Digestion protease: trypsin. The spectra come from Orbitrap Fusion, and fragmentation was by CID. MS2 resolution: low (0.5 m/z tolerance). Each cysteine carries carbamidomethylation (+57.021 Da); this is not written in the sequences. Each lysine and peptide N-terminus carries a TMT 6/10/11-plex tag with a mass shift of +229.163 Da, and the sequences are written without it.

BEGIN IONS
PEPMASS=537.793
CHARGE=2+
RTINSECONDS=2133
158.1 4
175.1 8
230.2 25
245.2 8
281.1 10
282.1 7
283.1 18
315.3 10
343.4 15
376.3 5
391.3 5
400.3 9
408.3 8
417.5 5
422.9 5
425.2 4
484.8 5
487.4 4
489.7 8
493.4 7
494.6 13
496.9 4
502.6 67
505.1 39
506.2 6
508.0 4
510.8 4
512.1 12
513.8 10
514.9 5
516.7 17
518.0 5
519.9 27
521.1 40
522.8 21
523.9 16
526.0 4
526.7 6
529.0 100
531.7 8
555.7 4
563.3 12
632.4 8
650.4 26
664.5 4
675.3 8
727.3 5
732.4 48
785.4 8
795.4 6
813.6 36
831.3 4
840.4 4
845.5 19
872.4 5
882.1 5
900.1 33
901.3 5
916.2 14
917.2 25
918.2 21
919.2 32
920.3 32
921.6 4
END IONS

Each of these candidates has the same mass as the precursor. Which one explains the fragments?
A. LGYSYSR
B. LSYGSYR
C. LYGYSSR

Which one? A, LGYSYSR. Tally of matched b and y ions: 11 for A, 6 for B and 8 for C.

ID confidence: confident
Assignments: 175.1 [y1 +R], 425.2 [y3 +YS], 512.1 [y4 +S], 675.3 [y5 +Y], 732.4 [y6 +G], 343.4 [b1 +L], 400.3 [b2 +G], 563.3 [b3 +Y], 650.4 [b4 +S], 813.6 [b5 +Y], 158.1 [y1-NH3], 245.2 [y2-NH3], 408.3 [y3-NH3], 632.4 [b4-H2O], 795.4 [b5-H2O], 315.3 [a1], 529.0 [precursor-H2O^2]